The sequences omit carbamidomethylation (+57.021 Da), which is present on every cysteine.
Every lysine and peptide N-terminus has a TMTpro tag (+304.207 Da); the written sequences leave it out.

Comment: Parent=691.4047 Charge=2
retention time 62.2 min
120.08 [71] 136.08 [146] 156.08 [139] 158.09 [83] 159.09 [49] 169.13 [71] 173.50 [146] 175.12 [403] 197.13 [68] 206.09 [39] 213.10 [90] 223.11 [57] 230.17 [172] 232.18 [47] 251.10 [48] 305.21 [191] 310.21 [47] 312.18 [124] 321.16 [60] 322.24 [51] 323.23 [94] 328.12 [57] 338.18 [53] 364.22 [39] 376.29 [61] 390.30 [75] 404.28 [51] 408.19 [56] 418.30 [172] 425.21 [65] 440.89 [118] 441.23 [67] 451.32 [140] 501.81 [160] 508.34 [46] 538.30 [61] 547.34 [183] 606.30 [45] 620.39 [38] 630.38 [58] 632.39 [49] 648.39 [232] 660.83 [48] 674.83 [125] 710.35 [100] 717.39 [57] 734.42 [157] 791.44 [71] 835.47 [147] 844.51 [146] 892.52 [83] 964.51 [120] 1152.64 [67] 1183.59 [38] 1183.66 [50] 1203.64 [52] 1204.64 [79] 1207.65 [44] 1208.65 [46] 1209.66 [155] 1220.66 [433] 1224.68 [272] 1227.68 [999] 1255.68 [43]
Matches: {"LETPVLSYR": "99%"}
Molecular formula: C57[13C]7H105N13[15N]2O18
Calculated monoisotopic mass: 1380.7938 Da
Precursor mass error: +0.8 ppm
Share of listed intensity explained: 35%
Protein match: Alpha-1B-glycoprotein (A1bg, Q9EPH1)
Residues: 72-80
Species: Rattus norvegicus
Precursor neutral mass: 1380.795 Da
Assigned peaks:
  136.08 imm. Y
  158.09 y1-NH3
  175.12 y1
  305.21 intact tag
  310.21 PVL internal
  321.16 y2-NH3
  338.18 y2
  390.30 a1
  408.19 y3-NH3
  418.30 b1
  425.21 y3
  538.30 y4
  547.34 b2
  620.39 a3
  630.38 b3-H2O
  648.39 b3
  717.39 y6-NH3
  734.42 y6
  835.47 y7
  844.51 b5
  964.51 y8

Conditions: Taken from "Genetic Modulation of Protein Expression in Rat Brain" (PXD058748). In terms of species, the sample is from Rattus norvegicus. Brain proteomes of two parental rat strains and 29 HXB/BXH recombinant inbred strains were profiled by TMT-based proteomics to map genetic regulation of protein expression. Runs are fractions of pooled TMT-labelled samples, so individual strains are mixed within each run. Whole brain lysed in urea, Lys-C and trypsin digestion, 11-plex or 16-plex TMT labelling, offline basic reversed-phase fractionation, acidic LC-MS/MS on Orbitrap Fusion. Experimental condition: material: whole brain. Cleaved with trypsin. Instrument: Orbitrap Fusion, HCD.